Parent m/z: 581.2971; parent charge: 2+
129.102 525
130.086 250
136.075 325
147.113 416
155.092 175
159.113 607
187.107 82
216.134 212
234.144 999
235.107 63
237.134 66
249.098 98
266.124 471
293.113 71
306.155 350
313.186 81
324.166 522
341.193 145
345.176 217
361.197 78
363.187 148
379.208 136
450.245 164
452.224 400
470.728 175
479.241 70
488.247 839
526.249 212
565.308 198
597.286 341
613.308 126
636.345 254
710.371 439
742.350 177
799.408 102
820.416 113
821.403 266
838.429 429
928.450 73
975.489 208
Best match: SVHQIAYESK 0.99
Mods: none | Theoretical neutral mass: 1160.5826 Da | Share of listed intensity explained: 91% | Bonds covered: 8 of 9 | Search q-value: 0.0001 | Precursor neutral mass: 1160.580 Da
Fragment ions: 147.113 (y1 +K), 234.144 (y2 +S), 363.187 (y3 +E), 526.249 (y4 +Y), 597.286 (y5 +A), 710.371 (y6 +I), 838.429 (y7 +Q), 975.489 (y8 +H), 488.247 (y8²⁺), 187.107 (b2 +SV), 324.166 (b3 +H), 452.224 (b4 +Q), 565.308 (b5 +I), 636.345 (b6 +A), 799.408 (b7 +Y), 928.450 (b8 +E), 129.102 (y1-H2O), 130.086 (y1-NH3), 216.134 (y2-H2O), 345.176 (y3-H2O), 820.416 (y7-H2O), 821.403 (y7-NH3), 479.241 (y8-H2O²⁺), 306.155 (b3-H2O), 159.113 (a2), 235.107 (internal AY), 237.134 (internal VH), 266.124 (internal HQ), 293.113 (internal YE), 313.186 (internal QIA), 379.208 (internal HQI), 450.245 (internal HQIA), 136.075 (imm. Y)

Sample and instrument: The sample derives from Marchantia polymorpha. Proteolytic enzyme: trypsin. Acquisition details: instrument Orbitrap Exploris 480, fragmentation HCD.